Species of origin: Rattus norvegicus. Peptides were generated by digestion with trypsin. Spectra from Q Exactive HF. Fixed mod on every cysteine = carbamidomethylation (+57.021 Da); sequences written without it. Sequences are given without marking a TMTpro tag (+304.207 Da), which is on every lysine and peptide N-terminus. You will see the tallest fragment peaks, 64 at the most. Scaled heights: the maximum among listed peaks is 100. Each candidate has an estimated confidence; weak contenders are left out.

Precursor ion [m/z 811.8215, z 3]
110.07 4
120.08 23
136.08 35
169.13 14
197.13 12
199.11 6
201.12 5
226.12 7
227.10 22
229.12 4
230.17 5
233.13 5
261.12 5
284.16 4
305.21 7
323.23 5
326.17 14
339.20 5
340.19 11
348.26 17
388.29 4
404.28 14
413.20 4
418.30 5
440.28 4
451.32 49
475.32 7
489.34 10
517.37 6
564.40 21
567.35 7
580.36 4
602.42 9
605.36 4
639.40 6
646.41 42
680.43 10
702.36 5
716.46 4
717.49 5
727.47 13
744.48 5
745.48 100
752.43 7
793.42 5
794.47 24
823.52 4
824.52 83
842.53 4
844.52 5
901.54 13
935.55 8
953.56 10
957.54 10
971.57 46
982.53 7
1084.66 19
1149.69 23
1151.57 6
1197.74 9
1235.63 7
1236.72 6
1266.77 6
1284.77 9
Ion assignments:
y1 +K	451.32
y2 +L	564.40
y3 +Y	727.47
y4 +P	824.52
y5 +E	953.56
y7 +PV	1149.69
y8 +S	1236.72
b1 +V	404.28
b2 +L	517.37
b3 +E	646.41
b4 +V	745.48
b5 +P	842.53
b6 +E	971.57
b7 +L	1084.66
b8 +L	1197.74
b9 +S	1284.77
y5-H2O	935.55
b9-H2O	1266.77
a4	717.49
int VP-CO	169.13
int VP	197.13
int PE-CO	199.11
int LS	201.12
int PE	227.10
int EV	229.12
int PY-CO	233.13
int PY	261.12
int SPV	284.16
int EVP	326.17
int PEL	340.19
int SPVE	413.20
Imm-Y	136.08
whole tag	305.21
Suggested sequence: VLEVPELLSPVEPYLK
Confidence: 99%
Intensity explained: 72%; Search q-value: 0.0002; Residues whose order the peaks leave open: P10-V11